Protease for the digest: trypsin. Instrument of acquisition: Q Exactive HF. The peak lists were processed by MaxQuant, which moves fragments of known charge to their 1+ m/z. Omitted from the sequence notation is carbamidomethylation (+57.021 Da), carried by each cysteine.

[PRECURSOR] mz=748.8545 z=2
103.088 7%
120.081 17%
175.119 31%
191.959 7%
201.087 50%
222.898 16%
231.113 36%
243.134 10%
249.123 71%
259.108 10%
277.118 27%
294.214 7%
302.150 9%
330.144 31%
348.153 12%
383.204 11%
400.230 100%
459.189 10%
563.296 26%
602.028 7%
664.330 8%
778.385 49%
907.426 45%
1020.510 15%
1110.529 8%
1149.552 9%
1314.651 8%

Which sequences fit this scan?
EFAELENTYPQR - 99%

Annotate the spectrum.
120.081 (imm(F)), 175.119 (y1), 201.087 (internal AE), 243.134 (internal EL), 249.123 (a2), 259.108 (b2-H2O), 277.118 (b2), 330.144 (b3-H2O), 348.153 (b3), 383.204 (y3-NH3), 400.230 (y3), 459.189 (b4-H2O), 563.296 (y4), 778.385 (y6), 907.426 (y7), 1020.510 (y8), 1149.552 (y9)

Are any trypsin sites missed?
No.

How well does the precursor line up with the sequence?
The m/z should be 748.8544 in theory, so the error is +0.1 ppm.